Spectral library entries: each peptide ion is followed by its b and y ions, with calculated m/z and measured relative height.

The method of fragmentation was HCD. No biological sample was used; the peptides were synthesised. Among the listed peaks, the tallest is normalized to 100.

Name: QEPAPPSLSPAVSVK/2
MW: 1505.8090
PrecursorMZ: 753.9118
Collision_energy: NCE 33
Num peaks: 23
147.1128 3 y1
246.1812 1 y2
258.1085 11 b2
333.2133 4 y3
355.1612 3 b3
426.1983 3 b4
432.2816 1 y4
492.7899 10 y10²⁺
503.3188 1 y5
541.3162 100 y11²⁺
576.8348 1 y12²⁺
600.3715 7 y6
625.3611 2 y13²⁺
687.4036 5 y7
689.8824 1 y14²⁺
800.4876 2 y8
887.5197 3 y9
984.5724 10 y10
1081.6252 24 y11
1152.6624 2 y12
1249.7151 8 y13
1360.7107 1 b14
1378.7577 1 y14

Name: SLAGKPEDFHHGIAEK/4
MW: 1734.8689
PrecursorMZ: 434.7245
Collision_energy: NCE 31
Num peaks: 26
147.1128 57 y1
201.1234 29 b2
276.1554 8 y2
327.6821 14 y6²⁺
347.1925 14 y3
396.2116 8 y7²⁺
426.2072 20 b12³⁺
427.2070 10 y11³⁺
460.2766 4 y4
463.9019 3 b13³⁺
469.7458 16 y8²⁺
469.9054 6 y12³⁺
488.9125 5 y13³⁺
512.5916 41 y14³⁺
517.2980 20 y5
527.2593 9 y9²⁺
550.2863 7 y15³⁺
591.7805 8 y10²⁺
640.3069 100 y11²⁺
654.3569 25 y6
704.3544 6 y12²⁺
732.8651 3 y13²⁺
768.3837 3 y14²⁺
791.4158 6 y7
938.4843 4 y8
1053.5112 6 y9

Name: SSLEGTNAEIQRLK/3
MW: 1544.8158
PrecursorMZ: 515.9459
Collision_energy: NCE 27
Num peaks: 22
147.1128 4 y1
175.0713 16 b2
260.1969 1 y2
288.1554 3 b3
329.2239 1 y5²⁺
416.2980 2 y3
417.1980 2 b4
429.2638 1 y7²⁺
486.2853 4 y8²⁺
536.8091 5 y9²⁺
544.3566 4 y4
565.3198 74 y10²⁺
629.8411 100 y11²⁺
657.4406 6 y5
686.3832 71 y12²⁺
689.3101 1 b7
700.3624 1 b13²⁺
729.8992 11 y13²⁺
786.4832 5 y6
857.5203 3 y7
971.5632 2 y8
1129.6324 1 y10

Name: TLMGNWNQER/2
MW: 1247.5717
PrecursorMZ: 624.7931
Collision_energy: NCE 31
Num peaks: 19
175.1190 11 y1
215.1390 60 b2
304.1616 6 y2
346.1795 2 b3
366.6748 1 y5²⁺
403.2010 1 b4
423.6963 2 y6²⁺
432.2201 7 y3
452.2070 1 y7²⁺
517.2439 1 b5
517.7272 9 y8²⁺
546.2631 26 y4
574.2693 2 y9²⁺
703.3232 1 b6
732.3423 26 y5
846.3853 17 y6
903.4067 91 y7
1034.4473 100 y8
1147.5312 2 y9

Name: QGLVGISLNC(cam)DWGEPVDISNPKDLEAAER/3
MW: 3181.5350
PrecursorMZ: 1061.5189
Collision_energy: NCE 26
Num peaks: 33
175.1190 31 y1
186.0873 24 b2
299.1714 100 b3
304.1616 6 y2
398.2398 41 b4
446.2358 14 y4
455.2613 18 b5
514.7722 23 y9²⁺
568.3453 20 b6
575.2784 7 y5
615.3097 18 y11²⁺
655.3774 9 b7
671.8517 19 y12²⁺
688.3624 17 y6
729.3652 23 y13²⁺
803.3893 13 y7
827.4258 73 y15²⁺
891.9471 11 y16²⁺
920.4578 31 y17²⁺
1013.4974 34 y18²⁺
1028.5371 31 y9
1071.0109 14 y19²⁺
1151.0262 22 y20²⁺
1208.0477 23 y21²⁺
1229.6121 19 y11
1264.5897 22 y22²⁺
1308.1057 54 y23²⁺
1342.6962 13 y12
1364.6478 12 y24²⁺
1393.1586 23 y25²⁺
1442.6927 13 y26²⁺
1457.7230 13 y13
1653.8442 14 y15

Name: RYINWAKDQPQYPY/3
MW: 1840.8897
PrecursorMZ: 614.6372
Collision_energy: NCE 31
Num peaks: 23
182.0812 7 y1
217.1315 1 b3²⁺
274.1530 1 b4²⁺
279.1339 100 y2
320.1717 2 b2
367.1927 2 b5²⁺
402.7112 1 b6²⁺
433.2558 5 b3
442.1973 9 y3
524.2722 3 b8²⁺
547.2987 9 b4
588.3015 13 b9²⁺
636.8278 4 b10²⁺
648.3064 1 y10²⁺
667.3086 1 y5
700.8571 10 b11²⁺
733.3780 9 b5
782.3888 8 b12²⁺
804.4152 15 b6
932.5101 2 b7
1038.4891 1 y8
1047.5370 3 b8
1175.5956 3 b9

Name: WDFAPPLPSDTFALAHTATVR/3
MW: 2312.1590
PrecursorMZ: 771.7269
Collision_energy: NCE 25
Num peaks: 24
175.1190 1 y1
302.1135 10 b2
342.6930 1 y6²⁺
449.1819 13 b3
470.2722 1 y9²⁺
520.2191 9 b4
547.3198 1 y5
617.2719 1 b5
684.3787 1 y6
743.8860 7 y14²⁺
800.4281 1 y15²⁺
827.4086 1 b7
848.9545 9 y16²⁺
868.4999 1 y8
897.4809 100 y17²⁺
932.9995 7 y18²⁺
934.4543 1 b17²⁺
939.5370 1 y9
1006.5336 4 y19²⁺
1064.0471 1 y20²⁺
1086.6055 1 y10
1187.6531 1 y11
1486.7649 1 y14
1696.9017 1 y16

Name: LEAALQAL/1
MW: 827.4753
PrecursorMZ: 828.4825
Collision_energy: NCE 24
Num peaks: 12
132.1019 2 y1
243.1339 2 b2
314.1711 14 b3
331.1976 32 y3
385.2082 31 b4
444.2816 18 y4
498.2922 48 b5
515.3188 14 y5
586.3559 17 y6
626.3508 85 b6
697.3879 100 b7
715.3985 2 y7

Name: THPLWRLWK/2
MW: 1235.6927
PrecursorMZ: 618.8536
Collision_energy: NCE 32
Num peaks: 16
147.1128 4 y1
239.1139 76 b2
333.1921 1 y2
336.1666 1 b3
446.2762 1 y3
449.2507 1 b4
499.8004 13 y7²⁺
545.8009 1 b8²⁺
568.3298 3 y8²⁺
602.3773 1 y4
788.4566 4 y5
791.4311 1 b6
901.5406 4 y6
904.5152 1 b7
998.5934 100 y7
1090.5945 1 b8

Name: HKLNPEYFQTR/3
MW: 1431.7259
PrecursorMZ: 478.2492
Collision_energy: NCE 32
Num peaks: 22
175.1190 9 y1
247.1477 1 b4²⁺
266.1612 7 b2
276.1666 7 y2
295.6741 14 b5²⁺
357.6821 2 y5²⁺
360.1954 22 b6²⁺
379.2452 5 b3
404.2252 25 y3
441.7271 5 b7²⁺
470.7298 9 y7²⁺
493.2881 17 b4
515.2612 1 b8²⁺
551.2936 60 y4
579.2905 1 b9²⁺
590.3409 1 b5
648.3408 1 y10²⁺
714.3569 100 y5
719.3835 6 b6
843.3995 14 y6
882.4468 2 b7
940.4523 4 y7

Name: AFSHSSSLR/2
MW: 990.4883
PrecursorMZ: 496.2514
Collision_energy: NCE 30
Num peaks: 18
175.1190 13 y1
219.1128 24 b2
288.2030 2 y2
306.1448 6 b3
343.6826 68 y6²⁺
375.2350 3 y3
387.1987 97 y7²⁺
443.2037 8 b4
460.7329 37 y8²⁺
462.2671 27 y4
530.2358 5 b5
549.2991 100 y5
617.2678 1 b6
686.3580 37 y6
704.2998 1 b7
773.3900 82 y7
817.3839 1 b8
920.4584 2 y8

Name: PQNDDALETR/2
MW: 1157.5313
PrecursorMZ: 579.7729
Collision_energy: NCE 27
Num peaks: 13
175.1190 13 y1
226.1186 79 b2
276.1666 36 y2
340.1616 11 b3
405.2092 15 y3
455.1885 15 b4
531.2465 19 y9²⁺
589.3304 26 y5
704.3574 14 y6
819.3843 42 y7
883.3792 9 b8
933.4272 100 y8
1061.4858 30 y9

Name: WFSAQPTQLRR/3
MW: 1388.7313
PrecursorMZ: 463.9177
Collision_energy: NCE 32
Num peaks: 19
175.1190 13 y1
286.6850 1 y4²⁺
331.2201 1 y2
334.1550 2 b2
337.2088 1 y5²⁺
385.7352 25 y6²⁺
421.1870 1 b3
444.3041 1 y3
449.7645 6 y7²⁺
485.2831 18 y8²⁺
492.2242 1 b4
528.7991 100 y9²⁺
572.3627 1 y4
602.3333 93 y10²⁺
608.3171 1 b10²⁺
673.4104 1 y5
770.4631 10 y6
898.5217 1 y7
969.5588 1 y8

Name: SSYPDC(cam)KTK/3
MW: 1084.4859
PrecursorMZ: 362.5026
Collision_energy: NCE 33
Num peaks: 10
147.1128 65 y1
175.0713 23 b2
248.1605 33 y2
268.6467 9 y4²⁺
374.6866 100 y6²⁺
376.2554 25 y3
456.2182 7 y7²⁺
536.2861 67 y4
651.3130 91 y5
748.3658 89 y6